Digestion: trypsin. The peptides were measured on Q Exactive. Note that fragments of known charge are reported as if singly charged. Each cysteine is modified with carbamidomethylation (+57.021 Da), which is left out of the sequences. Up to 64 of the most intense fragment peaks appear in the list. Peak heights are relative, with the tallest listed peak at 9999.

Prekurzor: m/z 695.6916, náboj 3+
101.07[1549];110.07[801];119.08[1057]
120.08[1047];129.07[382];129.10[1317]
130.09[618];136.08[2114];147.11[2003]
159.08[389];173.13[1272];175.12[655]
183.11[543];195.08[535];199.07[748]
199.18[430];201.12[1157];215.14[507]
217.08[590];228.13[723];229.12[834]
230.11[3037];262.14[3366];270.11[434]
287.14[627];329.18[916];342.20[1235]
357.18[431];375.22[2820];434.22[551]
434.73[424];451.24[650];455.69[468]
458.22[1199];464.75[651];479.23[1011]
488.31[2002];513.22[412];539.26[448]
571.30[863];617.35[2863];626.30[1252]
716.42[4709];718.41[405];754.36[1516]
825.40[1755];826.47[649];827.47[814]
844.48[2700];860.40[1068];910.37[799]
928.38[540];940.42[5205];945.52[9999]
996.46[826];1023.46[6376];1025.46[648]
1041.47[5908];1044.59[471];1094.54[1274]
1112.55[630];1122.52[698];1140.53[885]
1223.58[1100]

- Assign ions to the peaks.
  y1 = 147.11, y2 = 262.14, y3 = 375.22, y4 = 488.31, y5 = 617.35, y6 = 716.42, y7 = 844.48, y8 = 945.52, y9 = 1044.59, b2 = 228.13, b4 = 479.23, b5 = 626.30, b7 = 754.36, b8 = 825.40, b9 = 940.42, b10 = 1041.47, y1-H2O = 129.10, y1-NH3 = 130.09, y7-H2O = 826.47, y8-NH3 2+ = 464.75, b10-H2O = 1023.46, b11-H2O = 1122.52, b12-H2O = 1223.58, a4 = 451.24, internal-GA = 129.07, internal-TV-CO = 173.13, internal-TV-H2O = 183.11, internal-DT-H2O = 199.07, internal-TV = 201.12, internal-DT = 217.08, internal-VE = 229.12, internal-TQ = 230.11, internal-VTQ = 329.18, internal-VEI = 342.20, internal-QVE = 357.18, internal-TQVE = 458.22, immonium Q = 101.07, immonium H = 110.07, immonium F = 120.08

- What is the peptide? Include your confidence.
  1) INNHFGAADTVTQVEILDK	99%